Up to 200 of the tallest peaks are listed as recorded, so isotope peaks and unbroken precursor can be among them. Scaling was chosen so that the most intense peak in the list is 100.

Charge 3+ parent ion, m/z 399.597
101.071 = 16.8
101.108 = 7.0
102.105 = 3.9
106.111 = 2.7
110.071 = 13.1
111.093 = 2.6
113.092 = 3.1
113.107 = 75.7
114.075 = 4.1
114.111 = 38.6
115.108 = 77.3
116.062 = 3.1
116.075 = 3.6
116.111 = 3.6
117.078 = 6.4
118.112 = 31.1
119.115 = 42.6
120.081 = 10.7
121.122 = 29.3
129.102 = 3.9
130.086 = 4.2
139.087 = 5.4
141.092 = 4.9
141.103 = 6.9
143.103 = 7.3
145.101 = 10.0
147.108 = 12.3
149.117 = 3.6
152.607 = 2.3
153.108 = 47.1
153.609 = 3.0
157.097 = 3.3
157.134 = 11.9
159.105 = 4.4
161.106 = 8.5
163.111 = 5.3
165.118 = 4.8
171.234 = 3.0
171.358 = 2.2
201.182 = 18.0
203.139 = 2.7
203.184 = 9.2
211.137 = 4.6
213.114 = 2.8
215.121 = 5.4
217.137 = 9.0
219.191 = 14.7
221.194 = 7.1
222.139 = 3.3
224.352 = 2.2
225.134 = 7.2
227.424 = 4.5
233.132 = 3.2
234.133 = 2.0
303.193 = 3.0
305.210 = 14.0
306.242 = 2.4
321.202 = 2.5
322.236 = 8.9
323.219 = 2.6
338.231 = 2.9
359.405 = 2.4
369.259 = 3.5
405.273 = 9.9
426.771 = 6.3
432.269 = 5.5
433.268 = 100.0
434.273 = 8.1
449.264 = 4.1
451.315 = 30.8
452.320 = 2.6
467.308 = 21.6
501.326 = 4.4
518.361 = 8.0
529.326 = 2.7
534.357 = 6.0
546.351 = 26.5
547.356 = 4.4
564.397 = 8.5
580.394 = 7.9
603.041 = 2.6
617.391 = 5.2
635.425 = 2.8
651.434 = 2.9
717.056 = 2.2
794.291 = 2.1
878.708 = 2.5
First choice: [iTRAQ8plex]-QLLHILR [0.55]
Fragment ions:
m/z 101.07: imm(Q)
m/z 110.07: imm(H)
m/z 113.11: tag reporter
m/z 114.11: tag reporter
m/z 115.11: tag reporter
m/z 116.11: tag reporter
m/z 118.11: tag reporter
m/z 119.12: tag reporter
m/z 121.12: tag reporter
m/z 405.27: a1
m/z 433.27: b1
m/z 434.27: b1 M+1
m/z 518.36: a2
m/z 529.33: b2-NH3
m/z 546.35: b2
m/z 547.36: b2 M+1
m/z 651.43: y5

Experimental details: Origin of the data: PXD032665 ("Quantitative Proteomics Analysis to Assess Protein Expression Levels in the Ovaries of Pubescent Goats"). Sample: Capra hircus. The sample: strain: Anhui white goat; material: ovary; itraq mix: prepubertal and pubertal ovaries. enzyme=trypsin. Instrument = Q Exactive HF.